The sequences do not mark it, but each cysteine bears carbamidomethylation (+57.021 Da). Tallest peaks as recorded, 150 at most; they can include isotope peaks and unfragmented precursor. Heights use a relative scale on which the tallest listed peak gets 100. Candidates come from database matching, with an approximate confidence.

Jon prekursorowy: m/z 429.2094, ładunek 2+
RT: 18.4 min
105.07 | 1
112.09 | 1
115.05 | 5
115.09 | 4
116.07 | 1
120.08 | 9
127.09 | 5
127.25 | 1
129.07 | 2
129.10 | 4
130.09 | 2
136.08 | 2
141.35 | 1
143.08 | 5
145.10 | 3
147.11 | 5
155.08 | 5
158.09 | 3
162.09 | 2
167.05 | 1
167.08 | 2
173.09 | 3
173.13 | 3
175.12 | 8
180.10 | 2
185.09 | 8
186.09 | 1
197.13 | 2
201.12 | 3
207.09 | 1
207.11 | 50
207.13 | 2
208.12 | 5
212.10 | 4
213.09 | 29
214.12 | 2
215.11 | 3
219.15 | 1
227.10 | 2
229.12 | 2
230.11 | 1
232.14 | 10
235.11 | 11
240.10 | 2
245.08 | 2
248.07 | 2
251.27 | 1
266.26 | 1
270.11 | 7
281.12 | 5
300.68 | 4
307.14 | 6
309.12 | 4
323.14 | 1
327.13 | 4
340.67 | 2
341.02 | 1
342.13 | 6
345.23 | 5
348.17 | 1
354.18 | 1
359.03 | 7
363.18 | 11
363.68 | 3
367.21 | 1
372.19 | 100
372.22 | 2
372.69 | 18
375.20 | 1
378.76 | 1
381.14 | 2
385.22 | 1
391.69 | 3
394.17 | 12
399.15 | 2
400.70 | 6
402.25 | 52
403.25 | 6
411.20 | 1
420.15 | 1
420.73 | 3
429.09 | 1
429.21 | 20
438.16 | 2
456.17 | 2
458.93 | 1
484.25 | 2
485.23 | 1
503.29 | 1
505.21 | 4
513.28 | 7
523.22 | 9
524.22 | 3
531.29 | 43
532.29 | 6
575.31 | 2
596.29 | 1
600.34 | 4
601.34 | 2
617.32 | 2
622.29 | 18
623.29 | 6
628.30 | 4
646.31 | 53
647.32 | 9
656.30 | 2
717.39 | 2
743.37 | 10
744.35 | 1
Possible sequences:
1) GGPDEGLGR [99%]
Chemical formula: C34H56N12O14
Backbone bonds with an ion: 8 of 8
Observed mass: 856.404 Da
Marked peaks:
112.09 immonium R-NH3
115.05 b2
127.09 internal GP-CO
155.08 internal GP
158.09 y1-NH3
175.12 y1
185.09 internal PD-CO
212.10 b3
213.09 internal PD
215.11 y2-NH3
232.14 y2
245.08 internal DE
270.11 internal GPD
309.12 b4-H2O
327.13 b4
342.13 internal PDE
345.23 y3
363.18 y7-H2O²⁺
363.68 y7-H2O²⁺ M+1
372.19 y7²⁺
372.69 y7²⁺ M+1
385.22 y4-NH3
391.69 y8-H2O²⁺
400.70 y8²⁺
402.25 y4
403.25 y4 M+1
429.21 parent²⁺
438.16 b5-H2O
456.17 b5
513.28 y5-H2O
531.29 y5
532.29 y5 M+1
628.30 y6-H2O
646.31 y6
647.32 y6 M+1
743.37 y7

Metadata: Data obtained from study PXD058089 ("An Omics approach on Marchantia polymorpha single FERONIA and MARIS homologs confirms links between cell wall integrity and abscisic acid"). The sample was sourced from Marchantia polymorpha. The sample: run type: fraction series; material: thallus with rhizoids; pooled conditions: Tak-1, Tak-2, Mpfer-1, Mpmri-1; extract: strong cation exchange fractionation; fraction: SCX fraction 5. Protease used: trypsin. Precursors were fragmented using HCD; instrument: Q Exactive Plus.